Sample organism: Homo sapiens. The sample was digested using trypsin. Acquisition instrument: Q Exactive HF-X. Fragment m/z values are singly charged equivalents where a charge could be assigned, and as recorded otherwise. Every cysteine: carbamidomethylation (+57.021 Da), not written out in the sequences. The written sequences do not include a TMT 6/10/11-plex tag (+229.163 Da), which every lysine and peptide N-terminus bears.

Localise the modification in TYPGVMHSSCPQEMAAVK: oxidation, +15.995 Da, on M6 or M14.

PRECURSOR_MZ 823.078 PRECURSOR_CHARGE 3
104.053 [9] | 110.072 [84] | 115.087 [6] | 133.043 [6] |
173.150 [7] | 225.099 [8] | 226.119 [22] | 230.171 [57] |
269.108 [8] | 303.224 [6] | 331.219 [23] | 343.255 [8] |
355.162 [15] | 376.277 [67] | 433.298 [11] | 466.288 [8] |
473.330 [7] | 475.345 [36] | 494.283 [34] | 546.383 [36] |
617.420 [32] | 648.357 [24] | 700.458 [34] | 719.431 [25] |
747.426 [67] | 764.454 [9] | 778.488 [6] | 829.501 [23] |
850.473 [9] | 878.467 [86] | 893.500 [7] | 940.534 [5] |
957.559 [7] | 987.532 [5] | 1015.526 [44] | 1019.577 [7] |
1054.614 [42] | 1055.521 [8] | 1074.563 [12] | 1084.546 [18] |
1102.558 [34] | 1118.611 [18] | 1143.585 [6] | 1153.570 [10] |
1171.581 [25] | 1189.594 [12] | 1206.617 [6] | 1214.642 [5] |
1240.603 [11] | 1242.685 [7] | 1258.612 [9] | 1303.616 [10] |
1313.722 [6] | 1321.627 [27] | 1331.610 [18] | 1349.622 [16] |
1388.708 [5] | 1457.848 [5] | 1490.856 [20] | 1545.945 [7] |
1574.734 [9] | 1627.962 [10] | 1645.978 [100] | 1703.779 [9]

Ion(s) b6 at 878.467, b7 at 1015.526 and b8 at 1102.558: match for M14, no match for M6. The answer is M14, corresponding to TYPGVMHSSCPQEM[+15.9949]AAVK.

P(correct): 0.99
Peak annotations: 878.467 (b6); 110.072 (Imm-H); 747.426 (b5); 376.277 (y1); 230.171 (whole tag); 1015.526 (b7); 1054.614 (y8-CH4SO); 475.345 (y2); 546.383 (y3); 494.283 (b2); 700.458 (y5-CH4SO); 1102.558 (b8); 617.420 (y4); 1321.627 (a10); 719.431 (a5); 1171.581 (b9-H2O); 648.357 (b4); 829.501 (y6-CH4SO); 331.219 (b1); 226.119 (int(PQ)); 1084.546 (b8-H2O); 1118.611 (y8); 1331.610 (b10-H2O); 1349.622 (b10); 355.162 (int(PQE)); 1189.594 (b9); 1074.563 (a8); 850.473 (a6); 1703.779 (b13); 764.454 (y5); 1574.734 (b12); 104.053 (Imm-M); 225.099 (int(HS)); 269.108 (int(MH)); 466.288 (a2); 893.500 (y6); 957.559 (y7-CH4SO); 133.043 (Imm-C(cam)); 303.224 (a1); 987.532 (a7); 1388.708 (y11-CH4SO); 1214.642 (y9-CH4SO)